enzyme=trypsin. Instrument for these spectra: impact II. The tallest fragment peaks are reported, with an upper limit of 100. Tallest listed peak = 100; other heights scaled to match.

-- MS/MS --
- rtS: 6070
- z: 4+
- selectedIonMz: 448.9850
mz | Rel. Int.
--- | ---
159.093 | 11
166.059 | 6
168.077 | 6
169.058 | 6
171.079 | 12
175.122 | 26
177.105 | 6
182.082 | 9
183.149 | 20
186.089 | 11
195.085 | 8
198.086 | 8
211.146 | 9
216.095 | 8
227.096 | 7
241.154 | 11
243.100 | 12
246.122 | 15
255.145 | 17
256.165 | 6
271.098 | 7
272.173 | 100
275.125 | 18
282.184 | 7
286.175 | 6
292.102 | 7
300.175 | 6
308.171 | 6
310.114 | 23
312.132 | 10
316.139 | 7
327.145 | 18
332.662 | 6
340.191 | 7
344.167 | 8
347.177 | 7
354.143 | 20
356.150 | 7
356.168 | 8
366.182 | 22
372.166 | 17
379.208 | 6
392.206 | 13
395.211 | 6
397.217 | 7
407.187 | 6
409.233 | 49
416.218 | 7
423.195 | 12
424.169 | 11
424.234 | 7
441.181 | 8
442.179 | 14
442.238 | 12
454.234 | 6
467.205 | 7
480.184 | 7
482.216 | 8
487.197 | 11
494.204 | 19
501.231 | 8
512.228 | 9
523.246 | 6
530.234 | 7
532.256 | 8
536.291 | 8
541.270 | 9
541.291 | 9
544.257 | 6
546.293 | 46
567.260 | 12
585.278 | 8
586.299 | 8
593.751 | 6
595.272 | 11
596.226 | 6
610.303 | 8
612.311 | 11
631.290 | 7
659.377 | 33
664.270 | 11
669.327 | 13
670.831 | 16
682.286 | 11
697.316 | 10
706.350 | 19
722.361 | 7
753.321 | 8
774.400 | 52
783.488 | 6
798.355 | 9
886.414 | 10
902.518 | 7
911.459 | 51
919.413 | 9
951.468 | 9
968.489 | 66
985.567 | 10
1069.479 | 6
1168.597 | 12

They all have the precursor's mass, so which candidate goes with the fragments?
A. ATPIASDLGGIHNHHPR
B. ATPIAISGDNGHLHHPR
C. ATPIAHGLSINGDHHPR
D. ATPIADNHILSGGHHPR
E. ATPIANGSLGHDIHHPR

Answer: E
A count of matched b and y ions gives 4 for A, 4 for B, 3 for C, 3 for D and 9 for E.

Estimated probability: 0.99
Ions assigned: 255.145 (y_2-NH3) | 272.173 (y_2) | 282.184 (internal PIA) | 308.171 (internal LGH) | 310.114 (internal GHD) | 366.182 (internal HDI) | 392.206 (y_3-NH3) | 409.233 (y_3) | 541.291 (y_9^2) | 546.293 (y_4) | 659.377 (y_5) | 774.400 (y_6) | 911.459 (y_7) | 951.468 (y_8-NH3) | 968.489 (y_8) | 1168.597 (y_10)